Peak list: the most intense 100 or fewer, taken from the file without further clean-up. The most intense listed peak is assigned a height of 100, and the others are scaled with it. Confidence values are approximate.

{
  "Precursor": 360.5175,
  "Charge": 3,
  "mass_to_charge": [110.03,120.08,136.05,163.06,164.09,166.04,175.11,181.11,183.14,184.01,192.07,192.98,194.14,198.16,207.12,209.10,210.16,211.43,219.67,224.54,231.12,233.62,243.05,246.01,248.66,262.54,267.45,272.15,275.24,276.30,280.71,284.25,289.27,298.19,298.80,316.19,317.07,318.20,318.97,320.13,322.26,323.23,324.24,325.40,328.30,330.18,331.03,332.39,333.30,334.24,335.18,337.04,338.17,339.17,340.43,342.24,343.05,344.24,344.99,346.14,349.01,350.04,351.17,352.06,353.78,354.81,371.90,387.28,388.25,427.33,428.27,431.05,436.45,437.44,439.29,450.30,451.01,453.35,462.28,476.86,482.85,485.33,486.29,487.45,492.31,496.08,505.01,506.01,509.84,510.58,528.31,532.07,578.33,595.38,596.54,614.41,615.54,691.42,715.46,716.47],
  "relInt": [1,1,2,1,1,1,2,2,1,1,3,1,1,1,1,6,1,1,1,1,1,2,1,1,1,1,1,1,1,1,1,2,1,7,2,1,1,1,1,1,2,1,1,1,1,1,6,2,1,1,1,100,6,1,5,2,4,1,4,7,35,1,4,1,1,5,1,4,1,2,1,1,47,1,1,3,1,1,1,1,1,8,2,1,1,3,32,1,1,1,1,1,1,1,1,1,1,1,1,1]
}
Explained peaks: y3 +FYR at 485.33, y6^2 +RTE at 436.45, y7^2 +H at 505.01, b2 +AH at 209.10, b5^2 +RTE at 298.19, y7^3 or a3 at 337.04, precursor-H2O^3 at 354.81, y3 M+1 at 486.29
Best candidate: AHRTEFYR (confident, 99%)
Error: -0.1 ppm
Neutral mass: 1078.531 Da

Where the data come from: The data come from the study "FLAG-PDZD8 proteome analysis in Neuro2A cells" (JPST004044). The material is from Mus musculus. Recorded for this sample: strain: Neuro2A; material: cells; extract: FLAG immunoprecipitate. The peptides result from digestion with trypsin. Instrument used: LTQ Orbitrap. Fragment masses are of low resolution, good to about 0.5 m/z.